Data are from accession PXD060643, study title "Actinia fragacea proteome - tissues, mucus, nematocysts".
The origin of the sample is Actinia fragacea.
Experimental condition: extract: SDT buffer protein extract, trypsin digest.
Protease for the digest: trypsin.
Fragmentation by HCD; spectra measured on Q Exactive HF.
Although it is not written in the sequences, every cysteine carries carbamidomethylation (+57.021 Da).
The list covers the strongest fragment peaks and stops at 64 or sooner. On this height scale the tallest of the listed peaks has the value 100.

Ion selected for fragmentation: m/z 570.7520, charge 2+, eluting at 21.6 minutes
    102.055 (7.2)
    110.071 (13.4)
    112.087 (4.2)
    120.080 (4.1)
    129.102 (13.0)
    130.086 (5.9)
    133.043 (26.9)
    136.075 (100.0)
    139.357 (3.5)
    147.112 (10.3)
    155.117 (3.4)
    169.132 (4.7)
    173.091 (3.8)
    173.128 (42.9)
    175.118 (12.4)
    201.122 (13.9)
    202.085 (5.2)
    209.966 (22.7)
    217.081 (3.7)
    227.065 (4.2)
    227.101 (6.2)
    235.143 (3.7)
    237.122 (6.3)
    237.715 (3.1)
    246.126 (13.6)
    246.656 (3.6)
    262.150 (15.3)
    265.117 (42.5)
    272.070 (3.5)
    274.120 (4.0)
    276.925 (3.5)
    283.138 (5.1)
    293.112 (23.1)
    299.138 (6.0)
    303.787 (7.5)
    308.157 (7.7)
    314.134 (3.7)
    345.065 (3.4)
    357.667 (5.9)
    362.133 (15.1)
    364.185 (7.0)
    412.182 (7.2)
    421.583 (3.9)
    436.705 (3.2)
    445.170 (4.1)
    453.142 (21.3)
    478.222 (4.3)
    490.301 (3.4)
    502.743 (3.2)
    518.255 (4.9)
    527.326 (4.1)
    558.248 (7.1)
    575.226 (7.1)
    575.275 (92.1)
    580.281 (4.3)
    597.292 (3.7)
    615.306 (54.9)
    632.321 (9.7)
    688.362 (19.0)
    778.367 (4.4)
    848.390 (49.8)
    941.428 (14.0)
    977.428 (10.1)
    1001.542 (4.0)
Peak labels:
175.118: y_1 +R
262.150: y_2 +S
478.222: y_4 +SE
575.275: y_5 +P
688.362: y_6 +L
848.390: y_7 +C
977.428: y_8 +E
293.112: b_2 +YE
453.142: b_3 +C
558.248: y_5-NH3
265.117: a_2
217.081: int SE
246.126: int CL-CO
274.120: int CL
314.134: int PSE
102.055: imm E
112.087: imm R-NH3
133.043: imm C(cam)
136.075: imm Y
Matches:
1. YECLPSESR [99%]
Modified residues: only the fixed ones
Chemical formula: C47H73N13O18S
Theoretical neutral mass: 1139.4917 Da
Share of listed intensity explained: 55%
Bonds covered: 7 of 8
From protein: Collagen alpha-1(XV) chain-like (LOC116299675, A0A6P8IAL6)
Position in protein: 218-226
Measured neutral mass: 1139.489 Da